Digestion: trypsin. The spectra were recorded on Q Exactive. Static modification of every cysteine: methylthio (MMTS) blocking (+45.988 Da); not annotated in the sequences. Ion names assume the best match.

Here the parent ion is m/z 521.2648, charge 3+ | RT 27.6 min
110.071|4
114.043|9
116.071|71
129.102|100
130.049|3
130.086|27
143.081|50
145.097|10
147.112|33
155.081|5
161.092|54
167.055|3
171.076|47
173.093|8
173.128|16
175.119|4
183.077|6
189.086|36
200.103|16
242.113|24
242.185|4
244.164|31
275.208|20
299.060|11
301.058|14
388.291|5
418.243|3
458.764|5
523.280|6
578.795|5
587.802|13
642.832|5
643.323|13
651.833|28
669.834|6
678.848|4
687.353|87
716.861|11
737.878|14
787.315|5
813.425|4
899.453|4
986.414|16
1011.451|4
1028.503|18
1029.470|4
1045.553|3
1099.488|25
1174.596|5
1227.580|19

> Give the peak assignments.
129.102: y1-H2O
130.086: y1-NH3
145.097: internal-TA-CO
147.112: y1
155.081: internal-TA-H2O
161.092: a2
171.076: b2-H2O
173.093: internal-TA
189.086: b2
200.103: internal-AQ
242.113: b3-H2O
242.185: internal-LK
275.208: y2
388.291: y3
458.764: y7++
523.280: y8++
578.795: y9-H2O++
587.802: y9++
642.832: y10-H2O++
643.323: y10-NH3++
651.833: y10++
678.848: y11-NH3++
687.353: y11++
737.878: y12++
1045.553: y8
1174.596: y9

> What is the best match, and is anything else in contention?
* STAQEEERNELKK: 0.99

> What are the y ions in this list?
y1, y2, y3, y7, y8, y9, y10, y11 and y12.